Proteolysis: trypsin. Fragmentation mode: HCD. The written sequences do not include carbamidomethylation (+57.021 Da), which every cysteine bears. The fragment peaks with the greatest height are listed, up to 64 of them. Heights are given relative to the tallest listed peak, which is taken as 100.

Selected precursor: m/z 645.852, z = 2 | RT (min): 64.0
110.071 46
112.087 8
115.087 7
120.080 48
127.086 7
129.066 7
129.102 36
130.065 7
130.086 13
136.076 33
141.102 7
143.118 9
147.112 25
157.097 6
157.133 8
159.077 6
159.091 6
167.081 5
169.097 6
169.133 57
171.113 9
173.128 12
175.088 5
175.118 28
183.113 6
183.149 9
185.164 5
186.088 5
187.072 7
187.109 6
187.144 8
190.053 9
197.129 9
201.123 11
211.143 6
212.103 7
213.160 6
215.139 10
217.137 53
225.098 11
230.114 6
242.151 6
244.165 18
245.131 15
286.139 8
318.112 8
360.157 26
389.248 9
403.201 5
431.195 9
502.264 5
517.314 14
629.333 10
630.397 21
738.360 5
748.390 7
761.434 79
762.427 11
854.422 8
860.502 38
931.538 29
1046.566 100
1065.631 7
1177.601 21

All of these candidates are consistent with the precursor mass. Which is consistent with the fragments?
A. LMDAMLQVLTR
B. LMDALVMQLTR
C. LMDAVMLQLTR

C fits best.

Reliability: fairly high, 90%
Identified fragments: 112.087 immonium R-NH3 | 143.118 internal-AV-CO | 159.077 internal-DA-CO | 171.113 internal-AV | 175.118 y1 | 187.072 internal-DA | 187.144 internal-LT-CO | 197.129 internal-LT-H2O | 215.139 internal-LT | 217.137 a2 | 242.151 internal-LQ | 245.131 b2 | 286.139 internal-DAV | 318.112 internal-MDA | 360.157 b3 | 389.248 y3 | 403.201 a4 | 431.195 b4 | 517.314 y4 | 630.397 y5 | 761.434 y6 | 860.502 y7 | 931.538 y8 | 1046.566 y9 | 1177.601 y10